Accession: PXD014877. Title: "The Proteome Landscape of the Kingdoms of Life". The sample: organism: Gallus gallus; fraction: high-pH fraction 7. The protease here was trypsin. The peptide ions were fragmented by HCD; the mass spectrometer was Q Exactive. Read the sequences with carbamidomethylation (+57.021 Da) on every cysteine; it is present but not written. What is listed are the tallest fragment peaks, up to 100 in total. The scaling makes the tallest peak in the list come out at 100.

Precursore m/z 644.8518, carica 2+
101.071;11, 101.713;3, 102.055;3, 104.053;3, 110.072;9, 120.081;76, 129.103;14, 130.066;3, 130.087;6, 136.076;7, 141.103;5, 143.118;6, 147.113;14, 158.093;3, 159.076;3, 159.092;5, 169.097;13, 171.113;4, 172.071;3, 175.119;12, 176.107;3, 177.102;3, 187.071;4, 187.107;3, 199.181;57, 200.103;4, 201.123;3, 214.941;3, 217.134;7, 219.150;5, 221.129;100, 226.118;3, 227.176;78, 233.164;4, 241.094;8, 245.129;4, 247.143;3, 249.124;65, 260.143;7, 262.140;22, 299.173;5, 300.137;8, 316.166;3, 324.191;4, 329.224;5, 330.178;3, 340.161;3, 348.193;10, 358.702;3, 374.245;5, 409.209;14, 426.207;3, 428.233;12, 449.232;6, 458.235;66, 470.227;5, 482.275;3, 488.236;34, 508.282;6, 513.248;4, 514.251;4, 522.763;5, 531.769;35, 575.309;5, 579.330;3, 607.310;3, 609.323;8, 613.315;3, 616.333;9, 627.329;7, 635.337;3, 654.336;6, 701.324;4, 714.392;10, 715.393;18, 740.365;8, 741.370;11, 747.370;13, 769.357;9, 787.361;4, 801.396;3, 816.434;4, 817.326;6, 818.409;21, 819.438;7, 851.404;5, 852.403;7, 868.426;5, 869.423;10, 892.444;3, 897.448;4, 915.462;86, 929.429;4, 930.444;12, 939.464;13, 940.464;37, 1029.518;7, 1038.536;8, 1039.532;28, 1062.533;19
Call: LLFPAMKPEDK
Confidence: 0.99
PTMs: none
Molecular formula: C60H97N13O16S
Mass error: -0.5 ppm
Share of listed intensity explained: 51%
Precursor neutral mass: 1287.689 Da
Termini: one end was not made by the enzyme
Peaks accounted for: Imm-E at 102.055, Imm-M at 104.053, Imm-F at 120.081, y1-H2O+ at 129.103, y1-NH3+ at 130.087, int PA-CO at 141.103, y1+ at 147.113, int PA at 169.097, a2+ at 199.181, int FP-CO at 217.134, b2+ at 227.176, int FP at 245.129, int MK at 260.143, y2+ at 262.140, int PAM at 300.137, int FPA at 316.166, b3+ at 374.245, int PAMK at 428.233, y8-H2O++ at 449.232, y8++ at 458.235, y4-H2O+ at 470.227, y4+ at 488.236, y9-H2O++ at 522.763, y9++ at 531.769, y5+ at 616.333, y6+ at 747.370, y7+ at 818.409, y8-H2O+ at 897.448, y8+ at 915.462, y9+ at 1062.533